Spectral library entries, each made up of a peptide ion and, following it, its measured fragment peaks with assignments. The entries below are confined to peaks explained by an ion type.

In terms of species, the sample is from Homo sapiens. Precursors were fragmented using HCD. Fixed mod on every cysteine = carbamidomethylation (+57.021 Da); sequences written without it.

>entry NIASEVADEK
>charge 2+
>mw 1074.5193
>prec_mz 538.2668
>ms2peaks
200.139 [999] [a2]
848.398 [916] [y8]
777.361 [293] [y7]
228.134 [242] [b2]
462.218 [152] [y4]
276.155 [141] [y2]
561.287 [135] [y5]
391.182 [114] [y3]
258.144 [94] [y2-H2O]
299.171 [72] [b3]
690.328 [62] [y6]
830.387 [59] [y8-H2O]
387.187 [54] [int. ASEV]
270.108 [46] [int. ASE-H2O]
288.119 [45] [int. ASE]
129.102 [31] [y1-H2O]
147.113 [29] [y1]
211.107 [27] [b2-NH3]
282.144 [27] [b3-NH3]
369.176 [26] [b4-NH3]
217.081 [24] [int. SE]
316.150 [23] [int. SEV]
286.139 [20] [int. VAD]
159.076 [20] [int. AS]
444.207 [20] [y4-H2O]
373.173 [18] [y3-H2O]
281.161 [17] [b3-H2O]
672.322 [17] [y6-H2O]
Match confidence: confident, 99%

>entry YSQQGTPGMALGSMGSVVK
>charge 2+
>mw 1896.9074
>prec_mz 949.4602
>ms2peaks
1233.632 [999] [y13]
1391.698 [173] [y15]
764.396 [164] [y8]
647.278 [143] [b6-H2O]
877.481 [142] [y9]
136.076 [104] [immonium Y]
257.124 [80] [int. QQ]
665.285 [75] [b6]
361.151 [74] [b3-H2O]
489.304 [70] [y5]
507.219 [69] [b4]
1334.684 [67] [y14]
1136.574 [55] [y12]
1502.746 [54] [y16-NH3]
617.322 [54] [y13++]
707.376 [51] [y7]
379.161 [51] [b3]
940.453 [45] [p-H2O++]
620.347 [41] [y6]
246.181 [40] [y2]
216.097 [38] [int. SQ]
859.419 [34] [y18-NH3++]
1519.759 [33] [y16]
Match confidence: confident, 99%